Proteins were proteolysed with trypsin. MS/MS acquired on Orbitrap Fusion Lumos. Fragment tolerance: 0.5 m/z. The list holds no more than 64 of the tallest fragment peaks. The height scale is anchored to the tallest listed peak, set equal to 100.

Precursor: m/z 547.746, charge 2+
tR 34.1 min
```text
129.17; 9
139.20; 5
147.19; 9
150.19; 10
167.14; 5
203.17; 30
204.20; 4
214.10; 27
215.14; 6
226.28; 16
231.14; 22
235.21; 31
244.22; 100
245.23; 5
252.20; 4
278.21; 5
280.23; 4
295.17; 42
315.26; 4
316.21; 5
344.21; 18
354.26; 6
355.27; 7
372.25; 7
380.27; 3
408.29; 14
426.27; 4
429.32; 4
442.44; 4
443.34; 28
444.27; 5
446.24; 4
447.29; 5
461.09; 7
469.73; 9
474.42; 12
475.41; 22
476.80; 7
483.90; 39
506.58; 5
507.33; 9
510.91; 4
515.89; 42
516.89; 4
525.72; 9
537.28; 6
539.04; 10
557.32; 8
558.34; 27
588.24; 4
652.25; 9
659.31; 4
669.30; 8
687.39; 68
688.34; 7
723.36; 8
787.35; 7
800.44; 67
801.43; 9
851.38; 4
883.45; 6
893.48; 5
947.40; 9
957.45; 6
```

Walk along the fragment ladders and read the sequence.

Precursor: m/z 547.746; charge: 2+; neutral mass: 1093.477 Da.

Starting from water plus a proton (19.018), the y series reads from the C-terminus:
y1 147.19: +128.17 = K/Q
y2 244.22: +97.03 = P
y3 372.25: +128.03 = K/Q
y4 443.34: +71.09 = A
y5 558.34: +115.00 = D
y6 687.39: +129.05 = E
y7 800.44: +113.05 = L/I
y8 947.40: +146.96 = maybe F, or M(+15.99)
What is left from the last y ion to MH+: 147.08 = maybe F, or M(+15.99)

Starting from a proton (1.007), the b series reads from the N-terminus:
b2 295.17: +294.16 = tentatively F + F, or F + M(+15.99), or M + Y, or M(+15.99) + M(+15.99), order unknown
b3 408.29: +113.12 = L/I
b4 537.28: +128.99 = E
b5 652.25: +114.97 = D
b6 723.36: +71.11 = A
b7 851.38: +128.02 = K/Q
Last b ion to whole peptide (MH+, less water): 225.09 = tentatively K/Q + P, order unknown

Partial sequence: [147.08 Da][146.96 Da]LEDA(K/Q)P(K/Q). L = Leu or Ile.

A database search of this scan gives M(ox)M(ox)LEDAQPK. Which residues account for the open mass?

M(ox) weighs 147.035, for the gap of 147.08.
M(ox) weighs 147.035, for the gap of 146.96.
Peptide mass: 1093.478 Da (calculated).

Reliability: 99%
Fragment assignments: [(129.17, "y1-H2O"), (147.19, "y1"), (226.28, "y2-H2O"), (244.22, "y2"), (295.17, "b2"), (344.21, "y6++"), (354.26, "y3-H2O"), (355.27, "y3-NH3"), (372.25, "y3"), (380.27, "a3"), (408.29, "b3"), (426.27, "y4-NH3"), (443.34, "y4"), (444.27, "y4 isotope"), (474.42, "y8++"), (537.28, "b4"), (539.04, "precursor-H2O++"), (558.34, "y5"), (652.25, "b5"), (669.30, "y6-H2O"), (687.39, "y6"), (688.34, "y6 isotope"), (723.36, "b6"), (800.44, "y7"), (801.43, "y7 isotope"), (851.38, "b7"), (947.40, "y8")]